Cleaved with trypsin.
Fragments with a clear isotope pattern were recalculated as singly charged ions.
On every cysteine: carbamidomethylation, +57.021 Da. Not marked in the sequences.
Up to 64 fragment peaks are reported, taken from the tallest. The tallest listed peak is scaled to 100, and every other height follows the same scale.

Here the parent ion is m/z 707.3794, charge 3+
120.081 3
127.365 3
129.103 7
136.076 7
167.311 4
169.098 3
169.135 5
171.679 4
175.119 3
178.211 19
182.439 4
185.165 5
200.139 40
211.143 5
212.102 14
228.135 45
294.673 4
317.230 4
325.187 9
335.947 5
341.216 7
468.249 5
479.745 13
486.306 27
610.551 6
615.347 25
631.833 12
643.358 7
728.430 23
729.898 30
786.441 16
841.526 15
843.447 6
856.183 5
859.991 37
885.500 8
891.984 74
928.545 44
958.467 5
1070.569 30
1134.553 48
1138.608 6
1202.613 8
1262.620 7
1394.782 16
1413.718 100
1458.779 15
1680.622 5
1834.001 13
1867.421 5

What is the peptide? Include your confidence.
#1 ASQSLRPAM(+15.99)YASLLEPLTR | 99%

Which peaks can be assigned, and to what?
175.119: y1 | 486.306: y4 | 615.347: y5 | 728.430: y6 | 841.526: y7 | 928.545: y8 | 1834.001: y16 | 643.358: b6 | 958.467: b9 | 479.745: b9²⁺ | 136.076: Imm-Y

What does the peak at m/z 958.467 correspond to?
The ion observed at m/z 958.467 is b9. It represents the first 9 residues (ASQSLRPAM), charge 1+.

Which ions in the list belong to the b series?
b6 and b9.

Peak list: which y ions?
y1, y4, y5, y6, y7, y8 and y16.